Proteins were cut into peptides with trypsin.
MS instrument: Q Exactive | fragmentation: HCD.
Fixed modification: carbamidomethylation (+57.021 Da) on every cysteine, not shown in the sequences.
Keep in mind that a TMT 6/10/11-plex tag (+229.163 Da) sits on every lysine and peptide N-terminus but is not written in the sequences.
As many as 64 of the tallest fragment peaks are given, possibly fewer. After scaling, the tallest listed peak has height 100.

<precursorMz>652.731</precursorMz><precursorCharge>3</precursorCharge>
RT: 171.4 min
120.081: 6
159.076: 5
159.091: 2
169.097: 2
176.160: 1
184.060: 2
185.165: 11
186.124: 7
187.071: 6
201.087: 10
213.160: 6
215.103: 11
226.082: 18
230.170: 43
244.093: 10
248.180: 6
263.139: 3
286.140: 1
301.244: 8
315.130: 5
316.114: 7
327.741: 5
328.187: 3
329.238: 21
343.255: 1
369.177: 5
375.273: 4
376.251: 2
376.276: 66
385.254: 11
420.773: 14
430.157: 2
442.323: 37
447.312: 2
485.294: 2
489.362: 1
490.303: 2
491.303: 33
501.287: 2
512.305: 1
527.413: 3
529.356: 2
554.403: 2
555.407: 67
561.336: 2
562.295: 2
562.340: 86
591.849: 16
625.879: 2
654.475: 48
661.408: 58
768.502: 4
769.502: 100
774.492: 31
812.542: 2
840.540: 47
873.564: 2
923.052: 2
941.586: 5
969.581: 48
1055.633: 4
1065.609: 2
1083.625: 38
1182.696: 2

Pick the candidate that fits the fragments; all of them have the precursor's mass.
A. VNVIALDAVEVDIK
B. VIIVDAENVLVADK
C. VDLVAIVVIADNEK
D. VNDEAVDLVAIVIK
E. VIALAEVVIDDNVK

B - VIIVDAENVLVADK.

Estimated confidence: very strong, 99%
Assignments: DA-CO internal at 159.076; IV-CO internal at 185.165; DA internal at 187.071; AE internal at 201.087; IV internal at 213.160; VD internal at 215.103; EN-H2O internal at 226.082; cleaved tag at 230.170; EN internal at 244.093; VDA internal at 286.140; a1 at 301.244; AEN internal at 315.130; DAE internal at 316.114; IVD internal at 328.187; b1 at 329.238; y1 at 376.276; DAEN internal at 430.157; b2 at 442.323; y2 at 491.303; a3 at 527.413; b3 at 555.407; y3 at 562.340; b4 at 654.475; y4 at 661.408; b5 at 769.502; y5 at 774.492; a6 at 812.542; b6 at 840.540; y6 at 873.564; a7 at 941.586; b7 at 969.581; a8 at 1055.633; b8-H2O at 1065.609; b8 at 1083.625; b9 at 1182.696